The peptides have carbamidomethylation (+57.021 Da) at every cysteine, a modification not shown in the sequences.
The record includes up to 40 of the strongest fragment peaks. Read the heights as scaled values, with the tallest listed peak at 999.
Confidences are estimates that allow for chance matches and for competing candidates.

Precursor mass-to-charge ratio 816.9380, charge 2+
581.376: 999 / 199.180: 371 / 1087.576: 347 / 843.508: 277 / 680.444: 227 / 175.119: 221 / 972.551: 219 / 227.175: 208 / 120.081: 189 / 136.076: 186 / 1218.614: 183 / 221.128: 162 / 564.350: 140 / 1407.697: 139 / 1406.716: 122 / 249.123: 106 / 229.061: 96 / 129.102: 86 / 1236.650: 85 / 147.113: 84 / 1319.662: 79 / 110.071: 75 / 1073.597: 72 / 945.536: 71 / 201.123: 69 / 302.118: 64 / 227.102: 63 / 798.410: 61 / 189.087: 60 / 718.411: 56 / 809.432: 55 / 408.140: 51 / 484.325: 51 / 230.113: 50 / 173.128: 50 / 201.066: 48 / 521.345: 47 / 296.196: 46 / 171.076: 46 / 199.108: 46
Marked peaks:
  136.08 Imm-Y
  171.08 internal ST-H2O
  173.13 internal LS-CO
  175.12 y1
  189.09 internal ST
  199.18 a2
  201.12 internal LS
  227.18 b2
  296.20 b3-H2O
  408.14 internal DEY
  484.33 y4
  564.35 y5-NH3
  581.38 y5
  680.44 y6
  843.51 y7
  972.55 y8
  1087.58 y9
  1218.61 y10
  1319.66 y11
ID: LLSTMDEYVPPIVR (0.99)
PTMs: none | Theoretical neutral mass: 1631.8593 Da | Error: +1.3 ppm | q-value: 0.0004 | Measured neutral mass: 1631.861 Da | Residues whose order the peaks leave open: P11-V13

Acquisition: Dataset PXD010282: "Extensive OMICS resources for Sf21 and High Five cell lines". The study's record names Spodoptera frugiperda and Trichoplusia ni. Conditions of this sample: strain: Sf21; material: cells; extract: tryptic peptides, high pH reversed-phase prefractionated; method: MaxQuant Andromeda peak list, HCD FTMS. Proteolysis: trypsin. Multiply charged fragments may be listed at their singly charged m/z, since the data were charge-deconvoluted.